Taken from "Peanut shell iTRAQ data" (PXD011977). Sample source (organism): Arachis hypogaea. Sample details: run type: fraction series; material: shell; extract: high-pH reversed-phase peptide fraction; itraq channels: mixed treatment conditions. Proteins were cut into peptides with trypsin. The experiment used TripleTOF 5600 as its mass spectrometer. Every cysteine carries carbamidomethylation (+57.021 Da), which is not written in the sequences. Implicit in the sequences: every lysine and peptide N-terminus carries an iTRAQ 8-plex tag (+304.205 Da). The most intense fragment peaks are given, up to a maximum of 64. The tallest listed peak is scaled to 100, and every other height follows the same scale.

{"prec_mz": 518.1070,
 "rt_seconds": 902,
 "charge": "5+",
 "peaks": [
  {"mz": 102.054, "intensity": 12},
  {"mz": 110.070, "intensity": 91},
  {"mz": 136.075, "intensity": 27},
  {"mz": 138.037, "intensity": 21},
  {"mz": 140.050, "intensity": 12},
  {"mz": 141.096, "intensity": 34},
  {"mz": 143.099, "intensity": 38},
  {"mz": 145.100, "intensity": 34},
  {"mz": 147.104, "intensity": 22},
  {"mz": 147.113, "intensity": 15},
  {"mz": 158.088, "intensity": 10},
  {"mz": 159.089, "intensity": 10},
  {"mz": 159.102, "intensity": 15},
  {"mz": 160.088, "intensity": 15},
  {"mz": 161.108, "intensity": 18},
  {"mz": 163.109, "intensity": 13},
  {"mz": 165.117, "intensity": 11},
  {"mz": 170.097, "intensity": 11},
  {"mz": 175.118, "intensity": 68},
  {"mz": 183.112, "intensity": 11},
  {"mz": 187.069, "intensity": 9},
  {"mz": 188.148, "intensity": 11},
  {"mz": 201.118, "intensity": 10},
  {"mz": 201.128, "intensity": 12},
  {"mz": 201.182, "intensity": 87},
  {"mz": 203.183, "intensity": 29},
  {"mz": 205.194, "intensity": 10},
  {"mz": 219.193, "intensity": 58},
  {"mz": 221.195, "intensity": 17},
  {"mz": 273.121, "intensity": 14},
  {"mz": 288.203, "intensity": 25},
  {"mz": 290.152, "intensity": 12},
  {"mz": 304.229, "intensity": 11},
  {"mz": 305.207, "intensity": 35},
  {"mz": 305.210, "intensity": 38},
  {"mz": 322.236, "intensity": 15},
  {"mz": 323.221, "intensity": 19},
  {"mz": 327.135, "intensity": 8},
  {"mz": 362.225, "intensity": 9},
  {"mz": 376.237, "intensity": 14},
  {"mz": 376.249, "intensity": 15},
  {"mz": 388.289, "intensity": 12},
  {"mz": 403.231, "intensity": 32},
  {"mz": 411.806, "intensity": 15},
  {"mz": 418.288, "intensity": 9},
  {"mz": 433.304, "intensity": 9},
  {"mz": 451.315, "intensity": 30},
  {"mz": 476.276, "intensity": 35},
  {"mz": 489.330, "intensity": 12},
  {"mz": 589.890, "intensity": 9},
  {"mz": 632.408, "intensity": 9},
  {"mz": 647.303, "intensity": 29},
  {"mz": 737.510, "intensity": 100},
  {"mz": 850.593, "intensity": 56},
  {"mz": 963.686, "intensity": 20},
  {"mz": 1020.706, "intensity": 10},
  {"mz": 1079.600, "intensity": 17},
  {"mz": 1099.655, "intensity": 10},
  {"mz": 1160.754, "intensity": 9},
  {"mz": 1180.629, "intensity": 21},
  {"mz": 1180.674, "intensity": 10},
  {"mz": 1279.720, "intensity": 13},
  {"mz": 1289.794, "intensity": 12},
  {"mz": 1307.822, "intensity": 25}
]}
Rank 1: KLLGTGEVTKEDIDR
Confidence: confident
PTMs: only the fixed ones | Formula: C92[13C]21H196N29[15N]3O35 | Calculated mass: 2585.5156 Da | Precursor mass error: -6.6 ppm | Intensity explained: 30% | Bond coverage: 11 of 14 | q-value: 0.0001 | Protein match: 2-oxoglutarate dehydrogenase, mitochondrial (Ahy_A04g017206, A0A445DAD3) | Protein's organism: Arachis hypogaea | Measured neutral mass: 2585.499 Da
Matched peaks:
175.118  y1
290.152  y2
403.231  y3
647.303  y5
1079.600  y6
1279.720  y8
737.510  b1
850.593  b2
963.686  b3
1020.706  b4
589.890  b6(2+)
1307.822  b7
273.121  y2-NH3
1160.754  b6-H2O
1289.794  b7-H2O
102.054  imm(E)